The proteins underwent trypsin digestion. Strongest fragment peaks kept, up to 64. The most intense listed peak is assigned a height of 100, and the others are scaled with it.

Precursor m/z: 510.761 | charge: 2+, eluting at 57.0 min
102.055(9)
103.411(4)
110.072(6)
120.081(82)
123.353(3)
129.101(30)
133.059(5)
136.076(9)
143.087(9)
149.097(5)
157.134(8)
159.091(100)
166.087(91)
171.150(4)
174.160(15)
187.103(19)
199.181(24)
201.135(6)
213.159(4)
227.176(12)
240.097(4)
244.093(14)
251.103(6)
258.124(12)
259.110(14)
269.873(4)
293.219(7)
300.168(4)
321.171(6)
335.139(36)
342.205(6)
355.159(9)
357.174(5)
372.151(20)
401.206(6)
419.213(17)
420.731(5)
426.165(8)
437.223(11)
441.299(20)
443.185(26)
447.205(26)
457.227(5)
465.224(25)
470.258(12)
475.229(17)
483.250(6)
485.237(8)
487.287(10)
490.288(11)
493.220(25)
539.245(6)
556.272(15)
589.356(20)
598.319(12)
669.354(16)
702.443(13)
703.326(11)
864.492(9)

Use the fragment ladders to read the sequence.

The neutral mass of the precursor (m/z 510.761, 2+) is 1019.507 Da.

Take a proton (1.007) as the start and read the b series from the N-terminus:
b2 227.176: +226.169 = possibly L/I + L/I
b3 342.205: +115.029 = D
b4 470.258: +128.053 = Q
b5 598.319: +128.061 = Q
b6 669.354: +71.035 = A
From the last b ion to the whole peptide (MH+, less water): 333.15 = possibly F + W (order not shown)

Sequence with mass gaps: [226.169 Da]DQQA[333.15 Da].

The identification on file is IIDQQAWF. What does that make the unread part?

- II: calculated 226.168, observed 226.169
- WF: calculated 333.148, observed 333.15
Peptide mass: 1019.508 Da (calculated).

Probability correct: 0.98
Ions assigned: 120.081 -> imm. F, 159.091 -> imm. W, 166.087 -> y(1), 199.181 -> a(2), 227.176 -> b(2), 342.205 -> b(3), 357.174 -> int IDQ, 372.151 -> int DQQ, 470.258 -> b(4), 485.237 -> int IDQQ, 598.319 -> b(5), 669.354 -> b(6)